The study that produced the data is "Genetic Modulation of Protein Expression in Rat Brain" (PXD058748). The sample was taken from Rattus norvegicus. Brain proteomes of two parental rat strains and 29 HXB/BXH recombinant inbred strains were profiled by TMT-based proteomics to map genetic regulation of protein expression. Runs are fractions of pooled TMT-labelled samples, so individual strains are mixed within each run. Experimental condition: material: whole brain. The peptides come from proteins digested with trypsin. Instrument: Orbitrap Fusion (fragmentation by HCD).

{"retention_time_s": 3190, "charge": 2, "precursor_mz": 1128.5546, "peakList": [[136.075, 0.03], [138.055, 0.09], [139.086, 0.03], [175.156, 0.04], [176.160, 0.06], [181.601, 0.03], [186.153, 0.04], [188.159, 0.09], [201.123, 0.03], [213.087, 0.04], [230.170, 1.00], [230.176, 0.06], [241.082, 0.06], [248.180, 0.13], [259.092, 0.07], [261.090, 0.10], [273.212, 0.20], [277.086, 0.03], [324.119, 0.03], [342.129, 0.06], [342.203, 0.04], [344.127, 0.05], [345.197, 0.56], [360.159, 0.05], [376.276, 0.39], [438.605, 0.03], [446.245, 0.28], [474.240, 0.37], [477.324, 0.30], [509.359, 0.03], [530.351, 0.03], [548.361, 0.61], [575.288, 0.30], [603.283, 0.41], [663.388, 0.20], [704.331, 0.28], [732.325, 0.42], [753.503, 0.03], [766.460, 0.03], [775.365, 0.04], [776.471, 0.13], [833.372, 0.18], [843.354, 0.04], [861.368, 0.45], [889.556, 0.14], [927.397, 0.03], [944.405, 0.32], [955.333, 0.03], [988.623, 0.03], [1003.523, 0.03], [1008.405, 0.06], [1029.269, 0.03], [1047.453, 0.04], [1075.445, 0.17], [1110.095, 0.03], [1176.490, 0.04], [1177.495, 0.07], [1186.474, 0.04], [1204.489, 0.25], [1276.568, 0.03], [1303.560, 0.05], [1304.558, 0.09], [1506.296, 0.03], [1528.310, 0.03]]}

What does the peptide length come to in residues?
It contains 15 residues.

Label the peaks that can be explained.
[(376.28, "y1"), (477.32, "y2"), (548.36, "y3"), (663.39, "y4"), (776.47, "y5"), (889.56, "y6"), (988.62, "y7"), (345.20, "b1"), (474.24, "b2"), (603.28, "b3"), (732.33, "b4"), (861.37, "b5"), (1008.41, "b6"), (530.35, "y3-18"), (843.35, "b5-18"), (944.41, "b6-64"), (1075.45, "b7-64"), (1204.49, "b8-64"), (1303.56, "b9-64"), (446.25, "a2"), (575.29, "a3"), (704.33, "a4"), (833.37, "a5"), (241.08, "EE-18 internal"), (259.09, "EE internal"), (261.09, "ME internal"), (277.09, "EM(ox) internal"), (342.20, "EVL internal"), (360.16, "MEV internal"), (230.17, "tag ion")]

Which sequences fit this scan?
(tmt)-DEEEEM(ox)MEVLLDATK(tmt)
Estimated probability: 95%

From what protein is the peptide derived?
Tenascin-R (Tnr, Q05546), residues 811 to 825.